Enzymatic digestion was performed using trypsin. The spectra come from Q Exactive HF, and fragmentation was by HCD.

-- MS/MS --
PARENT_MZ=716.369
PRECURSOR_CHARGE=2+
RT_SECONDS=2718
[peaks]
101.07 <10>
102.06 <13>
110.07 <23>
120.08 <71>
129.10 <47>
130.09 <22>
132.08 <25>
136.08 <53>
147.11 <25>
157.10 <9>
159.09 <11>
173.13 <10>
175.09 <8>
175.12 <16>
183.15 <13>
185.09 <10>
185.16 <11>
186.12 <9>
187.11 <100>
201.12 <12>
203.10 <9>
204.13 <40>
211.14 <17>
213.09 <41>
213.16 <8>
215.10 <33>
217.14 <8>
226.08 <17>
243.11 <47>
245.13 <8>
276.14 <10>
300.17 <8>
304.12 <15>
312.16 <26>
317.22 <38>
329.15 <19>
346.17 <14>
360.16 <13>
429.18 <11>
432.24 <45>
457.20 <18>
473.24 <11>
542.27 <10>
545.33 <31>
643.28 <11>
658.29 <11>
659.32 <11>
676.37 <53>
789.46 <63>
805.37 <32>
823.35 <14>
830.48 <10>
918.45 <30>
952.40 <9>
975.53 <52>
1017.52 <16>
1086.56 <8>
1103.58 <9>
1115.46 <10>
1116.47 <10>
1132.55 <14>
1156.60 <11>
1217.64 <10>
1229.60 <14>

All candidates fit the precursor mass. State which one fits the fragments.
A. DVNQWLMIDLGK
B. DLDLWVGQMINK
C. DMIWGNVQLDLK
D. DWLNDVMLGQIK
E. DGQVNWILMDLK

Answer A: DVNQWLMIDLGK. Totals of matched b and y ions: 14 for A, 1 for B, 2 for C, 2 for D and 1 for E.

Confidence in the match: very high
Matched peaks: a2 at 187.11, y7 at 789.46, y6 at 676.37, y8 at 975.53, int(NQ) at 243.11, y1-H2O at 129.10, y4 at 432.24, y2 at 204.13, y3 at 317.22, b2 at 215.10, y5 at 545.33, y1 at 147.11, y1-NH3 at 130.09, b3 at 329.15, b4 at 457.20, int(MID) at 360.16, int(LMID) at 473.24, b5 at 643.28, immonium W at 159.09, immonium Q at 101.07, y10 at 1217.64, y9 at 1103.58, y2-H2O at 186.12, y9-NH3 at 1086.56, int(LM) at 245.13, int(WL) at 300.17, int(LM-CO) at 217.14
Apparently also in the isolation window: TTPDVIFC[Carbamidomethyl]FGFK (2+, m/z 716.35): b2 at 203.10, y6 at 805.37, y7 at 918.45, y8 at 1017.52, y9 at 1132.55, y10 at 1229.60